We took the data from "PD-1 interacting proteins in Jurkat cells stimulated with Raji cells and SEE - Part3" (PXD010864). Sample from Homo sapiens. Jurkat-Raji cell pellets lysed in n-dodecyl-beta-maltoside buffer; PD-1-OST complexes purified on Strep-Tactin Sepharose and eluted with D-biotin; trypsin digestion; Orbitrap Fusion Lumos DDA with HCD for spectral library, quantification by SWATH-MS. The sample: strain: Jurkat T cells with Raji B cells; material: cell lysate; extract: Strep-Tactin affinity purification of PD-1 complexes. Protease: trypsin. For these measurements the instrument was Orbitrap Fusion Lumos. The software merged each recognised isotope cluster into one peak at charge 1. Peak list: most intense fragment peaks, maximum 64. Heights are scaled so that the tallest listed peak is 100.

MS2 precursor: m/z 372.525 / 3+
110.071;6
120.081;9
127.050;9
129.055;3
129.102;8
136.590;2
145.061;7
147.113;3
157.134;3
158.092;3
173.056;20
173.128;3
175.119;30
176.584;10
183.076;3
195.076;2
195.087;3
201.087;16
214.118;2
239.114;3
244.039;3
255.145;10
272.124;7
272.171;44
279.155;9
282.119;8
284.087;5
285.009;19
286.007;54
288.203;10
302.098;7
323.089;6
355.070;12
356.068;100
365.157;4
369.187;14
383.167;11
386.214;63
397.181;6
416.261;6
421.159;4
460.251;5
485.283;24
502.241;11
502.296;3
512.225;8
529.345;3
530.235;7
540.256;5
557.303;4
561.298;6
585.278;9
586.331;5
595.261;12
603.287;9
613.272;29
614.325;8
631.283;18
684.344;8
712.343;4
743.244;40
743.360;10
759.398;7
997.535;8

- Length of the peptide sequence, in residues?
  Length: 10 residues.

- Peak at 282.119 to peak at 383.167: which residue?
  The residue mass of threonine (T) is 101.048, which matches the gap of 101.048.

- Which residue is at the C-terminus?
  R = arginine.

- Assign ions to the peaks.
  y3	386.214
y2	272.171
y1	175.119
b6-H2O	613.272
y4	485.283
b6	631.283
y3-NH3	369.187
b4	383.167
a5	502.241
y2-NH3	255.145
Imm-F	120.081
b2-H2O	127.050
a6	603.287
b5-H2O	512.225
b3	282.119
b5	530.235
b2	145.061
Imm-H	110.071
y5	586.331
b4-H2O	365.157
b7-H2O	712.343
y1-NH3	158.092
internal HT	239.114
internal GH	195.087
y2²⁺	136.590
internal VN	214.118

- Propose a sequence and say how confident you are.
  SGHTFTVNPR
Confidence: very strong

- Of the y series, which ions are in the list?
  y1, y2, y3, y4 and y5.

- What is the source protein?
  Phostensin (PPP1R18, Q6NYC8), residues 468 to 477.

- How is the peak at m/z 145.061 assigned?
  Identity of m/z 145.061: b2 - the first 2 residues (SG), charge 1+.

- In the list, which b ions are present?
  b2, b3, b4, b5 and b6.